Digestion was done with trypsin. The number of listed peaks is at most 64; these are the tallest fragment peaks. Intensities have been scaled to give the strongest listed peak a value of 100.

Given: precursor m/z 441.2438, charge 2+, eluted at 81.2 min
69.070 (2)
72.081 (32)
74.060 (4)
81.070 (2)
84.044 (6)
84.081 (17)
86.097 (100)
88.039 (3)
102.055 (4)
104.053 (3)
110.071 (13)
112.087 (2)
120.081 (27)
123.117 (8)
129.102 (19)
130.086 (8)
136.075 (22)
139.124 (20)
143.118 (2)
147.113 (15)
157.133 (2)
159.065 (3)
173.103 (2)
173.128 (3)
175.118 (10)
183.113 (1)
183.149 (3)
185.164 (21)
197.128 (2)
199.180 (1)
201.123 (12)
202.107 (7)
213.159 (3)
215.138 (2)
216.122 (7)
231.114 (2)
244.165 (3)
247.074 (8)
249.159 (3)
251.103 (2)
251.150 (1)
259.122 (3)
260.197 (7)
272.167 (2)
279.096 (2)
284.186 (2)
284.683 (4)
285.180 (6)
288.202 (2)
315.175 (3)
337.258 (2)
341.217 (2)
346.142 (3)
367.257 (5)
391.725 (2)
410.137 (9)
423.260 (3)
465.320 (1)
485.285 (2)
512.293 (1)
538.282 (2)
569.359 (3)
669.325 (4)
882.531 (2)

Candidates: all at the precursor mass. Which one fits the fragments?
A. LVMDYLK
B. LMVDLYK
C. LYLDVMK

A

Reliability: confident
Ion assignments: Imm-V = 72.08, Imm-K-NH3 = 84.08, Imm-L/I = 86.10, Imm-D = 88.04, Imm-M = 104.05, y1-H2O = 129.10, y1-NH3 = 130.09, Imm-Y = 136.08, y1 = 147.11, a2 = 185.16, b2 = 213.16, int. VM = 231.11, int. MD = 247.07, int. DY-CO = 251.10, y2 = 260.20, int. DY = 279.10, int. VMD = 346.14, int. MDY = 410.14, y3 = 423.26, y4 = 538.28, y5 = 669.33